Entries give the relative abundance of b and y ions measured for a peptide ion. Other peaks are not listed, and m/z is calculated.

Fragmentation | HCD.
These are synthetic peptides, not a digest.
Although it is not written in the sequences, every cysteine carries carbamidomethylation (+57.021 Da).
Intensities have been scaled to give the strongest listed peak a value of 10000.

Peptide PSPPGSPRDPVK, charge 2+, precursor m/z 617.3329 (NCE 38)
peak 147.113 / 1700 = y1
peak 185.092 / 1300 = b2
peak 246.181 / 300 = y2
peak 343.234 / 3000 = y3
peak 476.764 / 4399 = y9(2+)
peak 525.291 / 5898 = y10(2+)
peak 568.807 / 200 = y11(2+)
peak 711.415 / 1100 = y6
peak 798.447 / 400 = y7
peak 855.468 / 2300 = y8
peak 891.432 / 300 = b9
peak 952.521 / 10000 = y9
peak 1049.574 / 1600 = y10
peak 1136.606 / 700 = y11

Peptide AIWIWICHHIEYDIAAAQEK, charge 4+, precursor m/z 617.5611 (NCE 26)
peak 147.113 / 217 = y1
peak 185.128 / 435 = b2
peak 273.648 / 435 = y5(2+)
peak 276.155 / 217 = y2
peak 309.166 / 544 = y6(2+)
peak 371.208 / 544 = b3
peak 404.214 / 544 = y3
peak 475.251 / 2065 = y4
peak 484.292 / 217 = b4
peak 546.288 / 4673 = y5
peak 609.305 / 217 = b9(2+)
peak 617.325 / 10000 = y6
peak 665.848 / 109 = b10(2+)
peak 670.371 / 109 = b5
peak 730.369 / 544 = b11(2+)
peak 761.705 / 652 = y18(3+)
peak 811.900 / 435 = b12(2+)
peak 869.414 / 7827 = b13(2+)
peak 899.433 / 217 = y15(2+)
peak 925.956 / 1957 = b14(2+)
peak 961.475 / 761 = b15(2+)
peak 992.473 / 544 = y16(2+)

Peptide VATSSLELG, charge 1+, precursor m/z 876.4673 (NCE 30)
peak 171.113 / 3953 = b2
peak 189.123 / 2559 = y2
peak 272.160 / 6279 = b3
peak 359.193 / 3140 = b4
peak 431.250 / 2791 = y4
peak 446.225 / 3721 = b5
peak 559.309 / 4883 = b6
peak 688.351 / 10000 = b7
peak 801.435 / 2325 = b8

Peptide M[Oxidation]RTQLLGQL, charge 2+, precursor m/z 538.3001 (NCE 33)
peak 132.102 / 1200 = y1
peak 260.160 / 700 = y2
peak 267.129 / 800 = b4(2+)
peak 304.144 / 300 = b2
peak 317.182 / 700 = y3
peak 323.671 / 1200 = b5(2+)
peak 380.213 / 600 = b6(2+)
peak 405.191 / 200 = b3
peak 408.723 / 300 = b7(2+)
peak 430.266 / 200 = y4
peak 533.250 / 3401 = b4
peak 646.334 / 10000 = b5
peak 759.418 / 6899 = b6
peak 816.440 / 3401 = b7
peak 944.498 / 1500 = b8

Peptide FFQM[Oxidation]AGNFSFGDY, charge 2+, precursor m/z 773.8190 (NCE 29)
peak 182.081 / 10000 = y1
peak 295.144 / 500 = b2
peak 297.108 / 4099 = y2
peak 354.130 / 2000 = y3
peak 423.203 / 1400 = b3
peak 501.198 / 1899 = y4
peak 570.238 / 2000 = b4
peak 588.230 / 1400 = y5
peak 641.275 / 1200 = b5
peak 698.297 / 900 = b6
peak 735.298 / 500 = y6
peak 812.340 / 1801 = b7
peak 959.408 / 1400 = b8
peak 1046.440 / 400 = b9

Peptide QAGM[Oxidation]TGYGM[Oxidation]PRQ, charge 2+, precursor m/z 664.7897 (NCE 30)
peak 147.076 / 1000 = y1
peak 200.103 / 1200 = b2
peak 257.124 / 1400 = b3
peak 303.178 / 400 = y2
peak 400.230 / 9199 = y3
peak 404.160 / 2000 = b4
peak 463.213 / 700 = y8(2+)
peak 505.208 / 500 = b5
peak 536.731 / 1100 = y9(2+)
peak 547.266 / 1700 = y4
peak 565.242 / 800 = y10(2+)
peak 591.755 / 2100 = b11(2+)
peak 604.287 / 8599 = y5
peak 725.292 / 300 = b7
peak 767.350 / 3501 = y6
peak 824.372 / 9902 = y7
peak 925.420 / 10000 = y8
peak 929.349 / 600 = b9
peak 1072.455 / 1000 = y9
peak 1129.476 / 1100 = y10
peak 1200.514 / 400 = y11

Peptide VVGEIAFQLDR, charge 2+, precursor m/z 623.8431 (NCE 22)
peak 175.119 / 500 = y1
peak 199.144 / 5898 = b2
peak 256.166 / 700 = b3
peak 290.146 / 700 = y2
peak 385.208 / 2800 = b4
peak 403.230 / 800 = y3
peak 431.743 / 200 = y7(2+)
peak 498.292 / 2000 = b5
peak 524.775 / 1000 = y9(2+)
peak 531.289 / 1300 = y4
peak 569.329 / 1200 = b6
peak 574.309 / 1200 = y10(2+)
peak 678.357 / 3401 = y5
peak 716.398 / 400 = b7
peak 749.394 / 6299 = y6
peak 844.456 / 400 = b8
peak 862.478 / 3501 = y7
peak 957.540 / 300 = b9
peak 991.521 / 600 = y8
peak 1048.542 / 10000 = y9
peak 1072.567 / 200 = b10
peak 1147.611 / 400 = y10

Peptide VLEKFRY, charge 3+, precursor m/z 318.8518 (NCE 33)
peak 182.081 / 800 = y1
peak 307.176 / 600 = y4(2+)
peak 338.182 / 2700 = y2
peak 428.240 / 200 = y6(2+)
peak 485.251 / 9800 = y3
peak 613.346 / 10000 = y4
peak 742.388 / 6802 = y5

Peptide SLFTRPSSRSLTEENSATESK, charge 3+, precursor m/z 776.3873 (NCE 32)
peak 147.113 / 3601 = y1
peak 201.123 / 1100 = b2
peak 234.145 / 7998 = y2
peak 363.187 / 900 = y3
peak 464.235 / 1400 = y4
peak 605.341 / 900 = b5
peak 731.886 / 2000 = b13(2+)
peak 796.407 / 2800 = b14(2+)
peak 853.429 / 3301 = b15(2+)
peak 861.911 / 1100 = y16(2+)
peak 865.390 / 700 = y8
peak 896.945 / 3101 = b16(2+)
peak 932.463 / 3101 = b17(2+)
peak 982.987 / 3401 = b18(2+)
peak 1047.509 / 10000 = b19(2+)
peak 1091.025 / 2200 = b20(2+)
peak 1095.480 / 500 = y10